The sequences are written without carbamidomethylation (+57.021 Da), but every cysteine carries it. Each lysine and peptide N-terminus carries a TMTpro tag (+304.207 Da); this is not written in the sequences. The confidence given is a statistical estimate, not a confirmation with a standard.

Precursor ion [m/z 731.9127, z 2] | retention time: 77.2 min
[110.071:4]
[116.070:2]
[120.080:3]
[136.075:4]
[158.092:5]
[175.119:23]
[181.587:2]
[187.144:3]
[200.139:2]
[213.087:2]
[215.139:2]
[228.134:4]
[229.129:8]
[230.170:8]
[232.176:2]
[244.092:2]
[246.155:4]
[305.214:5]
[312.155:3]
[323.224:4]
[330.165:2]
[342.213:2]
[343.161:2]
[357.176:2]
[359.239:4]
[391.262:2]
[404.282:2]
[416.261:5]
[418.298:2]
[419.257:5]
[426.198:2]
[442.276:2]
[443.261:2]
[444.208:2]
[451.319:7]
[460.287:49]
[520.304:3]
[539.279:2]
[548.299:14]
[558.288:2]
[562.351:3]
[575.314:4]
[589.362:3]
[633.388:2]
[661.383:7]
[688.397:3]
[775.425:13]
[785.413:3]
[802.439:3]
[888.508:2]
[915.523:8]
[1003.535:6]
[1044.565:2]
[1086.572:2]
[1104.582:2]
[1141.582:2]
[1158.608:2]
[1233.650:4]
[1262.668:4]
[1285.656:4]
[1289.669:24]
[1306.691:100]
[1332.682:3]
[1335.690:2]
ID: NEINIDTLAR, 0.99
Modified residues: only the fixed ones
Matched intensity: 51%
Cleavages seen: 9 of 9
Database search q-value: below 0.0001
Measured neutral mass: 1461.811 Da
Assignments:
y(1) 175.119
y(2) 246.155
y(3) 359.239
y(4) 460.287
y(5) 575.314
y(6) 688.397
y(7) 802.439
y(8) 915.523
y(9) 1044.565
b(1) 419.257
b(2) 548.299
b(3) 661.383
b(4) 775.425
b(5) 888.508
b(6) 1003.535
b(7) 1104.582
y(1)-NH3 158.092
y(2)-NH3 229.129
y(3)-NH3 342.213
y(4)-H2O 442.276
y(4)-NH3 443.261
y(5)-NH3 558.288
y(7)-NH3 785.413
b(7)-H2O 1086.572
a(1) 391.262
a(2) 520.304
a(3) 633.388
int TL-CO 187.144
int IN-CO 200.139
int TL 215.139
int IN 228.134
int IDT-H2O 312.155
int IDT 330.165
int NID 343.161
int EIN 357.176
int NIDT 444.208
intact tag 305.214

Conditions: In terms of species, the sample is from Mus musculus. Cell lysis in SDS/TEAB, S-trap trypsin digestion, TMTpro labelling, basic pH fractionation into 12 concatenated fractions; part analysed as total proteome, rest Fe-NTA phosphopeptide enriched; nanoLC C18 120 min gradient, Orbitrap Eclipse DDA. Digestion: trypsin.